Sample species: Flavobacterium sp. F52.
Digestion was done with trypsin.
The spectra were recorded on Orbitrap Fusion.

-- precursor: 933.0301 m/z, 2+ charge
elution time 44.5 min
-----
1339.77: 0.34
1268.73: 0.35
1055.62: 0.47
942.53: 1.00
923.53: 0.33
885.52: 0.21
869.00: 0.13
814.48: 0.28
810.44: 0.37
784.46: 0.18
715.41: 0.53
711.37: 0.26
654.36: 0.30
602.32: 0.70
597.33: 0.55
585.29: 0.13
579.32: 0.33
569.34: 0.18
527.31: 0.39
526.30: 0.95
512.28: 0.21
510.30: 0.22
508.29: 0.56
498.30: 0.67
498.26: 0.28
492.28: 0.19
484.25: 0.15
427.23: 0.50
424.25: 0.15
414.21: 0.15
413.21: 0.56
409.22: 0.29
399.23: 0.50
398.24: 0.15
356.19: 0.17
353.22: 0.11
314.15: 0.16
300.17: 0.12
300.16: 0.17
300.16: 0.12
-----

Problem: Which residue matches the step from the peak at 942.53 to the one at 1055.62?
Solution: The two peaks differ by 113.09; this matches leucine or isoleucine (L/I), residue mass 113.08.

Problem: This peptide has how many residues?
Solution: 22 residues in total.

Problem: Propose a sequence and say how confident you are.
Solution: GAGIGAVAGGVIGAVLGNNLGK 90% / GAGIGAVAGGVIGGILGNNLGK 5%

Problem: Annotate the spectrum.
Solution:
602.32	y6+
715.41	y7+
814.48	y8+
885.52	y9+
942.53	y10+
1055.62	y11+
1268.73	y14+
1339.77	y15+
869.00	y20++
356.19	b5+
427.23	b6+
526.30	b7+
597.33	b8+
654.36	b9+
711.37	b10+
810.44	b11+
923.53	b12+
585.29	y6-NH3+
569.34	y12-NH3++
409.22	b6-H2O+
508.29	b7-H2O+
579.32	b8-H2O+
399.23	a6+
498.30	a7+

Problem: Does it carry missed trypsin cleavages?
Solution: Zero.

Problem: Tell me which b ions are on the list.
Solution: b5, b6, b7, b8, b9, b10, b11 and b12.